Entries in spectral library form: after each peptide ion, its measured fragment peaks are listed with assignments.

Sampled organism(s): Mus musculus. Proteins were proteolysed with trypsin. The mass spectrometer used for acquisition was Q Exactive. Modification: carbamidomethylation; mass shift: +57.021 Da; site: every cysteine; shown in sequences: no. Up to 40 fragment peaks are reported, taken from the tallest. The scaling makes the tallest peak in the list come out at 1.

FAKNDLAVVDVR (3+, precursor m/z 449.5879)
102.055, int 0.04
106.032, int 0.05
110.071, int 0.07
115.087, int 0.03
116.071, int 0.03
120.081, int 0.40 "immonium F"
129.102, int 0.25
142.097, int 0.05
143.118, int 0.08
158.092, int 0.05 "y1-NH3+"
171.149, int 0.05
175.119, int 0.19 "y1+"
181.628, int 0.03
181.644, int 0.04
187.108, int 0.04 "internal VD-CO"
191.118, int 0.04 "a2+"
200.139, int 0.03 "internal AK"
201.123, int 0.07 "internal DL-CO"
213.087, int 0.03
215.102, int 0.03 "internal VD"
229.118, int 0.04 "internal DL"
230.077, int 0.03 "internal ND"
257.160, int 0.07 "y2-NH3+"
274.187, int 1.00 "y2+"
288.644, int 0.04 "b5++"
314.170, int 0.03 "internal VVD"
331.186, int 0.09
343.160, int 0.04 "internal NDL"
358.172, int 0.04 "internal KND"
389.214, int 0.13 "y3+"
429.209, int 0.04 "internal AKND"
471.252, int 0.03 "y4-NH3+"
488.284, int 0.17 "y4+"
514.297, int 0.04
576.276, int 0.09 "b5+"
587.351, int 0.16 "y5+"
588.345, int 0.03
658.390, int 0.12 "y6+"
689.364, int 0.03 "b6+"
760.404, int 0.05 "b7+"
How sure: near certain

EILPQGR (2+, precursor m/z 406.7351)
60.045, int 0.07
70.066, int 0.59 "immonium P"
72.081, int 0.27
72.644, int 0.03
74.060, int 0.04
83.595, int 0.04
84.045, int 0.12 "immonium E-H2O"
84.081, int 0.32
86.097, int 1.00 "immonium L/I"
101.071, int 0.07 "immonium Q"
110.071, int 0.07
112.087, int 0.05 "immonium R-NH3"
115.087, int 0.04
120.081, int 0.14
129.065, int 0.05
129.102, int 0.34
136.075, int 0.12
173.129, int 0.04
175.118, int 0.11 "y1+"
181.437, int 0.05
181.459, int 0.05
181.473, int 0.05
197.128, int 0.15
213.087, int 0.04
215.119, int 0.05
215.138, int 0.37 "a2+"
219.112, int 0.05
220.615, int 0.07 "y4-NH3++"
225.123, int 0.04 "b2-H2O+"
226.118, int 0.10 "internal PQ"
229.129, int 0.32 "y4++"
232.139, int 0.07 "y2+"
243.133, int 0.10 "b2+"
355.156, int 0.05
360.197, int 0.10 "y3+"
457.250, int 0.49 "y4+"
473.989, int 0.04
512.849, int 0.03
570.336, int 0.10 "y5+"
771.751, int 0.04
How sure: near certain

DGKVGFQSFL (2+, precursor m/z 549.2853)
77.215, int 0.02
84.045, int 0.10 "immonium Q-NH3"
84.081, int 0.18 "immonium K-NH3"
86.097, int 0.32 "immonium L/I"
88.040, int 0.05 "a1+"
89.060, int 0.04
97.559, int 0.02
101.071, int 0.09 "immonium Q"
102.055, int 0.02
110.071, int 0.03
120.081, int 1.00 "immonium F"
129.102, int 0.22
130.041, int 0.02
132.102, int 0.14 "y1+"
133.086, int 0.03
136.077, int 0.03
147.113, int 0.02
165.104, int 0.02
173.055, int 0.02 "b2+"
179.338, int 0.02
181.542, int 0.04
186.124, int 0.03 "internal GK"
189.011, int 0.02
198.087, int 0.04
207.113, int 0.15 "internal SF-CO"
235.107, int 0.05 "internal SF"
265.936, int 0.03
276.134, int 0.02 "internal FQ"
279.169, int 0.09 "y2+"
283.139, int 0.07 "b3-H2O+"
301.150, int 0.03 "b3+"
328.132, int 0.02
353.187, int 0.02
382.206, int 0.04 "b4-H2O+"
400.220, int 0.06 "b4+"
455.171, int 0.02
457.240, int 0.04 "b5+"
487.440, int 0.03
877.282, int 0.03
How sure: near certain